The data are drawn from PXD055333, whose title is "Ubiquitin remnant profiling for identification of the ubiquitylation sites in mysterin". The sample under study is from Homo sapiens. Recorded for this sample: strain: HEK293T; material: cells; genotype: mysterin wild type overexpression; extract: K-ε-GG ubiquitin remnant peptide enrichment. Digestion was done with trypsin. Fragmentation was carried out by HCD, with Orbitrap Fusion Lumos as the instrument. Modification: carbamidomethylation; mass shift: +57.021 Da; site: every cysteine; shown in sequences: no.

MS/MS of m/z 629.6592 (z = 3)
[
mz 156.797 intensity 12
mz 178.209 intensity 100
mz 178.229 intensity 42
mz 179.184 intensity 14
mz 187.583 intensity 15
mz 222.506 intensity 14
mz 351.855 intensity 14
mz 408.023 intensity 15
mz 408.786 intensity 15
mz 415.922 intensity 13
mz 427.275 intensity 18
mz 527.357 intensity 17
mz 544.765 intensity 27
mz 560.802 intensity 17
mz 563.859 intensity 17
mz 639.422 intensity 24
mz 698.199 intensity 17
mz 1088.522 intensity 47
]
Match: K[GG]AIVICPTDEDLKDR
Confidence: 0.60
Runners-up: none
Measured neutral mass: 1885.956 Da
Matched peaks:
1088.522	y9
544.765	y9(2+)
427.275	b3 +K[GG]AI
639.422	b5 +VI